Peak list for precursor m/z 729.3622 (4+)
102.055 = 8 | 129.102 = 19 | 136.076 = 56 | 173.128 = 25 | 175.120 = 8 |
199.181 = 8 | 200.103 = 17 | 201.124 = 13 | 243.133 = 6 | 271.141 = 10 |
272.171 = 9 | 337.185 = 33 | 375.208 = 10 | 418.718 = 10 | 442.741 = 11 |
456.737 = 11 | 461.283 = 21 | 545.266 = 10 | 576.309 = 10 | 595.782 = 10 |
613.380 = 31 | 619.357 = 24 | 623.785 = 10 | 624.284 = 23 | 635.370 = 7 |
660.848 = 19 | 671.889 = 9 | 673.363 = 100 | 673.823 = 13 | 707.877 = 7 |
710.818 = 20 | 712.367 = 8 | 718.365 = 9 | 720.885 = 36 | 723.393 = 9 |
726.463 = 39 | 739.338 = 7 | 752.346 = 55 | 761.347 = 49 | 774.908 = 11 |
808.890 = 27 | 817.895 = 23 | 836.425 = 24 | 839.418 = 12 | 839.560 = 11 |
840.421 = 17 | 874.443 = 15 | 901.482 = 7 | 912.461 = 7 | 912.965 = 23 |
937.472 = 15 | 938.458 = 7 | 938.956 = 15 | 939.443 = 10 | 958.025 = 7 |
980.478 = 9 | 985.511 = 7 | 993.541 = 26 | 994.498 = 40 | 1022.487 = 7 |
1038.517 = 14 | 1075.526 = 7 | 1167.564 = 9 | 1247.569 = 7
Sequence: LLDRHNYYDTETILETTYPDTGRK [0.99]
Cleavages seen: 13 of 23; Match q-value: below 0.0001; Protein match: Uncharacterized protein (Amuc_0364, B2UMZ7); Position in protein: 224-247; Species: Akkermansia muciniphila; Order not fixed by the main ion series: L1-N6, T10-T12, T21-K24
Matched peaks: 461.283 is y4 | 576.309 is y5 | 673.363 is y6 | 337.185 is y6 2+ | 836.425 is y7 | 418.718 is y7 2+ | 937.472 is y8 | 1038.517 is y9 | 1167.564 is y10 | 375.208 is b6 2+ | 912.461 is b7 | 456.737 is b7 2+ | 1075.526 is b8 | 595.782 is b9 2+ | 761.347 is b12 2+ | 817.895 is b13 2+ | 874.443 is b14 2+ | 938.956 is b15 2+ | 129.102 is y1-H2O | 752.346 is b12-H2O 2+ | 808.890 is b13-H2O 2+ | 980.478 is b16-H2O 2+ | 199.181 is a2 | 243.133 is int(LE) | 102.055 is imm. E | 136.076 is imm. Y

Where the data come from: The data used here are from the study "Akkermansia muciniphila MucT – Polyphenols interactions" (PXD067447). The biological material was derived from Akkermansia muciniphila ATCC BAA-835. Recorded for this sample: strain: MucT (ATCC BAA-835); material: cells; medium: basal medium; treatment: vehicle control; time: 12 h. The protease here was trypsin. The mass spectrometer used was Orbitrap Exploris 480, with HCD as the fragmentation method.